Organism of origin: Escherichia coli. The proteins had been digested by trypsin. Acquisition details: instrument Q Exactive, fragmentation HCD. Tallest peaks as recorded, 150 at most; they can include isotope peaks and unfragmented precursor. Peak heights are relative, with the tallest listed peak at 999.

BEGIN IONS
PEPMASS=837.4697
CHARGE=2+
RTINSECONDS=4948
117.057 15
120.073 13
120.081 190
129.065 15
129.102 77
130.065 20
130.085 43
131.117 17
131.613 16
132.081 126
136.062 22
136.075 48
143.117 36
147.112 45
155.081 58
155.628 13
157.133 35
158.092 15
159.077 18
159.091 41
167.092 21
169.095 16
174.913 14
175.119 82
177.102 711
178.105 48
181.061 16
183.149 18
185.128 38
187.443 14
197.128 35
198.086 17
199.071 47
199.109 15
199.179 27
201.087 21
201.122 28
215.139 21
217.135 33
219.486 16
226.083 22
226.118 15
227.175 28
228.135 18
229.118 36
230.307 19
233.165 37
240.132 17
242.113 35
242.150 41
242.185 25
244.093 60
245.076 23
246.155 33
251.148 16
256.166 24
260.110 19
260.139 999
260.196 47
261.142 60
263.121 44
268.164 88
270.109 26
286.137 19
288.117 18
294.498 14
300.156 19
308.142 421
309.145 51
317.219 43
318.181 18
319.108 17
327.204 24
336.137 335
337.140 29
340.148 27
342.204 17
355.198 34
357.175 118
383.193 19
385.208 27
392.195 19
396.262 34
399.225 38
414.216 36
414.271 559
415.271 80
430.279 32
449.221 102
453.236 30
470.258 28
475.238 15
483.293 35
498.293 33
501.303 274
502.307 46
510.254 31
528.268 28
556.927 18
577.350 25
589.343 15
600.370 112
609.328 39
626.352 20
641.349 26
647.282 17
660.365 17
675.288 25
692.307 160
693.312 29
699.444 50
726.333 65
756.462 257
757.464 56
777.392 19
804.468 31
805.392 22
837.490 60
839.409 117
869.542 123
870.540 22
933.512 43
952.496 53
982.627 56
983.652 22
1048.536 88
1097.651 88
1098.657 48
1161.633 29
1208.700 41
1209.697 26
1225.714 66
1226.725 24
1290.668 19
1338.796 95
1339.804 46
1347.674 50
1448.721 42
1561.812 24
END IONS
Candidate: (+57.02)-FMLQDLLGVVSPGLK [fair]
Annotated peaks:
mz,ion
177.102,a1
414.271,y4
308.142,a2
336.137,b2
501.303,y5
756.462,y8
120.081,imm F
692.307,b5
869.542,y9
357.175,LQD internal
600.370,y6
449.221,b3
1338.796,y13
268.164,PGL internal
1097.651,y11
415.271,y4 iso1
129.102,y1-H2O
1225.714,y12
244.093,QD internal
155.081,PG internal
757.464,y8 iso1
982.627,y10
309.145,a2 iso1
699.444,y7
178.105,a1 iso1
1098.657,y11 iso1
260.196,y2
502.307,y5 iso1
1339.804,y13 iso1
147.112,y1
317.219,y3
130.085,y1-NH3
242.150,LQ internal
399.225,DLLG internal
229.118,DL internal
242.113,SPG internal
483.293,y5-H2O
355.198,SPGL internal
396.262,y4-H2O
693.312,b5 iso1
337.140,b2 iso1
201.122,DL-CO internal
470.258,LQDL internal
227.175,LL internal
199.179,LL-CO internal
242.185,y2-H2O
256.166,GVV internal
1226.725,y12 iso1
805.392,b6
870.540,y9 iso1
777.392,a6
342.204,DLL internal